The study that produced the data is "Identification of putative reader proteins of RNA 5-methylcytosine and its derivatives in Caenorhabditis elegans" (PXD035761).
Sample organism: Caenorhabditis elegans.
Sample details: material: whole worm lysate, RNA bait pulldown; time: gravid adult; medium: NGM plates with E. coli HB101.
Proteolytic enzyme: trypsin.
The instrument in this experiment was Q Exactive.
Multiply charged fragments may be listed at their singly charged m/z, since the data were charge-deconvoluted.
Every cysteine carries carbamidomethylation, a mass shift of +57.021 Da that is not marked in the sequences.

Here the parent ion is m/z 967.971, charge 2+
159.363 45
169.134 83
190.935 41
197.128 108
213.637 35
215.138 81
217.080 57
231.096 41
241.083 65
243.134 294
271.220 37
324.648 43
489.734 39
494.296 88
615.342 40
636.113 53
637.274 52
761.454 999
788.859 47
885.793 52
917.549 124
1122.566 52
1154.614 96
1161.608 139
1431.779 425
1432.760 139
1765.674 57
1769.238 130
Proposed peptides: {"IEETDWDEGVPGISFLK": 0.90}
Modifications: none
Theoretical neutral mass: 1933.9309 Da
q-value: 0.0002
Source protein: Uncharacterized protein ZK1098.2 (ZK1098.2, P34601)
Measured neutral mass: 1933.927 Da
Fragment ions: 169.134 internal-VP-CO, 197.128 internal-VP, 215.138 a2+, 217.080 internal-TD, 231.096 internal-ET, 243.134 b2+, 494.296 y4+, 761.454 y7+, 917.549 y9+, 1161.608 y11+